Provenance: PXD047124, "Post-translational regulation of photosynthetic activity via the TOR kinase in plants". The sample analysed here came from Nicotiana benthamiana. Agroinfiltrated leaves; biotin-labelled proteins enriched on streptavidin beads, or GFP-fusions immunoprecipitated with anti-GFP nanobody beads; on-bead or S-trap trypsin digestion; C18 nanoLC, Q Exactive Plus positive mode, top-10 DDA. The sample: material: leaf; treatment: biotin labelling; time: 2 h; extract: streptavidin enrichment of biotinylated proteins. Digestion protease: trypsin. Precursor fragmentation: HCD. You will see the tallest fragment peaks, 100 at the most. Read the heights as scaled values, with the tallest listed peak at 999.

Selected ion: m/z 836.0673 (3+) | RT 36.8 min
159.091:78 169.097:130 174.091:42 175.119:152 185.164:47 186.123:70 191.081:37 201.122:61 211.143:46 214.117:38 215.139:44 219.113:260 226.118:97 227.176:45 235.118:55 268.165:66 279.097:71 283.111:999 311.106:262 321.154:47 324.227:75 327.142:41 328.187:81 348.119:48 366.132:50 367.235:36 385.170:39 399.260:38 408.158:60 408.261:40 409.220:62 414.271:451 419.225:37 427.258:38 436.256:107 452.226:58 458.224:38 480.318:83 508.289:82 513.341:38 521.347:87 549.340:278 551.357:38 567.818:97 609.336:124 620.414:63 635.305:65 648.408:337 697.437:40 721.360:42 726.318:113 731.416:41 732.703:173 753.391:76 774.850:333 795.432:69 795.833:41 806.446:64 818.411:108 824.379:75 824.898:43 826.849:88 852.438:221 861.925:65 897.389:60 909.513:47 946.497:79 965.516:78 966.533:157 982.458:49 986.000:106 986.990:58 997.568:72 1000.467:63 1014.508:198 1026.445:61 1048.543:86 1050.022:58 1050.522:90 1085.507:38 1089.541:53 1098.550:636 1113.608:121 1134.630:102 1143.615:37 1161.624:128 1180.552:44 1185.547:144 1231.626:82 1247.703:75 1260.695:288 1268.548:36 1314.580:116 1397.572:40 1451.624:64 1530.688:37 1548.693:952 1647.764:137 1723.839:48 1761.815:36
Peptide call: M[Oxidation]YPAGPLLVPHESSEETTVGGYR
ID confidence: near certain, 99%
Theoretical neutral mass: 2505.1846 Da
Error: -1.8 ppm
Intensity explained: 52%
Order taken from the database: M1-Y2, P6-L8, S13-E16, T17-V19, G20-Y22
Annotated peaks: 169.097 PA internal, 175.119 y1, 201.122 TV internal, 211.143 PL internal, 214.117 VGG internal, 226.118 PAG internal, 227.176 LL internal, 235.118 PH internal, 268.165 GPL internal, 283.111 a2, 311.106 b2, 321.154 y2-NH3, 324.227 PLL internal, 408.158 b3, 436.256 PAGPL internal, 452.226 y4, 549.340 PAGPLL internal, 726.318 y13++, 732.703 y21+++, 753.391 y7, 774.850 y14++, 824.379 y15++, 986.000 y18++, 1014.508 y19++, 1050.022 y20++, 1050.522 y20++ M+1, 1089.541 y21-H2O++, 1098.550 y21++, 1185.547 y11, 1314.580 y12, 1451.624 y13, 1530.688 y14-H2O, 1548.693 y14, 1647.764 y15
Apparently also in the isolation window: LASGEVFGPDQPIALR, 2+, precursor 835.45. Ions: 458.224 b5, 697.437 y6, 909.513 y8, 966.533 y9, 1113.608 y10